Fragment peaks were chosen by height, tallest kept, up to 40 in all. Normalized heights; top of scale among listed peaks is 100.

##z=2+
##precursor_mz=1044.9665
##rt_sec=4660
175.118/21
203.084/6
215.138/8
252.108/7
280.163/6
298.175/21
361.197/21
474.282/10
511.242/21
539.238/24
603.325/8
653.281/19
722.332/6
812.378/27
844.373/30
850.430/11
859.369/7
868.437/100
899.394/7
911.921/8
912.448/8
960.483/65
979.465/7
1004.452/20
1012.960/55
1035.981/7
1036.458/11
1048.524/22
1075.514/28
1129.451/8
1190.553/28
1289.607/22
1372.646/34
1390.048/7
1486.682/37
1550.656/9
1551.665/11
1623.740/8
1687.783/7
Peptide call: MAAQHNM[Oxidation]VDDGSGGVEIWR
Probability: 99%
Close rivals: none
Formula: C86H133N27O30S2
Calculated monoisotopic mass: 2087.9153 Da
Protein match: Scinderin (Scin, Q60604)
Residues: 384-402
Species: Mus musculus
Neutral mass: 2087.918 Da
Specificity: one end was not made by the enzyme
Order taken from the database: M1-A2, A3-Q4, G11-V15
Fragment annotation: y1 at 175.12, b2 at 203.08, HN internal at 252.11, y2 at 361.20, y3 at 474.28, a5 at 511.24, b5 at 539.24, y4 at 603.33, b6 at 653.28, y15-CH4SO(2+) at 812.38, y15(2+) at 844.37, b8 at 899.39, y9 at 960.48, parent-CH4SO(2+) at 1012.96, parent-NH3(2+) at 1036.46, y10 at 1075.51, b10 at 1129.45, y11 at 1190.55, y12 at 1289.61, y13-CH4SO at 1372.65, y14-CH4SO at 1486.68, y15-CH4SO at 1623.74

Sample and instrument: Source species: Mus musculus. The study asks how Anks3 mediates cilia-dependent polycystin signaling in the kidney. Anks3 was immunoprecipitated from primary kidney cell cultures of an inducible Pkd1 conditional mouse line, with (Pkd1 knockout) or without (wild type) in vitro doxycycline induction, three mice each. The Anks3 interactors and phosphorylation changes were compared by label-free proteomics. The sample: strain: Pkd1 flox/flox; Pax8rtTA; TetOCre; material: primary kidney cell culture; extract: anti-Anks3 immunoprecipitate, 75 kDa gel band. The peptides result from digestion with trypsin. Acquisition instrument: Q Exactive Plus.